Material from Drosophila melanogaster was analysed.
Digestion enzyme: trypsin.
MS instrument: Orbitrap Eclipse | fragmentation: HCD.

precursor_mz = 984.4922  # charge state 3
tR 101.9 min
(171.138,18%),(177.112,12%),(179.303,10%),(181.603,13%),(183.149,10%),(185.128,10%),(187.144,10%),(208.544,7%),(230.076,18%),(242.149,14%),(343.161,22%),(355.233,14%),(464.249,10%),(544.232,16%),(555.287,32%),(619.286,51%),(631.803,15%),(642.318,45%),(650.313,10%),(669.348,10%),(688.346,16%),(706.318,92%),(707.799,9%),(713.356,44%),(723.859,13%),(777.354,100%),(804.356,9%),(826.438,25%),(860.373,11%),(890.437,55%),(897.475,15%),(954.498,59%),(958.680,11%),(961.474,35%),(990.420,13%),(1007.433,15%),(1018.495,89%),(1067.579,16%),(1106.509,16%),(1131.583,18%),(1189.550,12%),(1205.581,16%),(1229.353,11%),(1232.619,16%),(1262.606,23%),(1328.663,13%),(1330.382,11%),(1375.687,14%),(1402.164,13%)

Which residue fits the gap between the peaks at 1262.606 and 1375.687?
Observed 113.081, residue mass 113.084, matched to leucine or isoleucine (L/I).

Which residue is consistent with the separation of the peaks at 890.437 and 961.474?
Peak-to-peak difference 71.037; matches alanine (A), residue mass 71.037.

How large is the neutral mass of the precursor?
Taking the proton mass 1.00728 off the m/z and then multiplying by 3 gives 2950.455 Da.

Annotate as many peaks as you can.
185.128: int(LA) | 230.076: b2 | 242.149: int(GLA) | 343.161: b3 | 355.233: int(GLAL) | 544.232: b5 | 555.287: y5-CH4SO | 619.286: y5 | 642.318: y6-CH4SO | 706.318: y6 | 713.356: y7-CH4SO | 777.354: y7 | 826.438: y8-CH4SO | 860.373: b8 | 890.437: y8 | 897.475: y9-CH4SO | 954.498: y10-CH4SO | 961.474: y9 | 990.420: b9-NH3 | 1007.433: b9 | 1018.495: y10 | 1067.579: y11-CH4SO | 1106.509: b10 | 1131.583: y11 | 1205.581: b11 | 1232.619: y12 | 1262.606: b12 | 1328.663: y13-CH4SO | 1375.687: b13

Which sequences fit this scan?
1) NDLNSSTQFVVGLALC(cam)TLGAIASPEM(ox)AR (confident)